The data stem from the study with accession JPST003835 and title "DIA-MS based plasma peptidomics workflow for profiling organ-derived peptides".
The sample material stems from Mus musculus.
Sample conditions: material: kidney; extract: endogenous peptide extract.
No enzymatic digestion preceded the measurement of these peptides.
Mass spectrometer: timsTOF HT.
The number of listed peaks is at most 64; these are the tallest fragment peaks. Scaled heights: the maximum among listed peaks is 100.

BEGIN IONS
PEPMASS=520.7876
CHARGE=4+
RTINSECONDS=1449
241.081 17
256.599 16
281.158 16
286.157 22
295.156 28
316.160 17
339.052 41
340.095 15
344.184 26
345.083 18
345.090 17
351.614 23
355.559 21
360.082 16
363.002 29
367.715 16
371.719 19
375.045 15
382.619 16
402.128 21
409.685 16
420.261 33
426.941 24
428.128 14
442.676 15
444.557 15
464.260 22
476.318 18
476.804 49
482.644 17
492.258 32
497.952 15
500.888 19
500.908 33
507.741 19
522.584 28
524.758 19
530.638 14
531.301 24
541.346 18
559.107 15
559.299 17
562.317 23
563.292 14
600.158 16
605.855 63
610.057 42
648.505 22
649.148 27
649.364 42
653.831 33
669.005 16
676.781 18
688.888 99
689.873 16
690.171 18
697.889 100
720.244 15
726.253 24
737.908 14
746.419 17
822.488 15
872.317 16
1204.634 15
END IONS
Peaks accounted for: y8++ 420.261; y9++ +L 476.804; y11++ +EE 605.855; y12++ +S 649.364; y13++ +P 697.889; y14++ +P 746.419; y14+++ 497.952; b4+ 492.258; b5++ +P 295.156; y8-NH3+ 822.488; y13-H2O++ 688.888; y14-NH3++ 737.908; b5-H2O++ 286.157; a4+ 464.260
Best match: FSRTPPPSEELLARGGPLR (90%)
Elemental formula: C92H150N28O27
Monoisotopic mass: 2079.1225 Da
Mass error: -0.6 ppm
Matched intensity: 36%
From protein: Peptide chain release factor 1-like, mitochondrial (Mtrf1l, Q8BJU9)
Protein positions: 18-36
Measured neutral mass: 2079.121 Da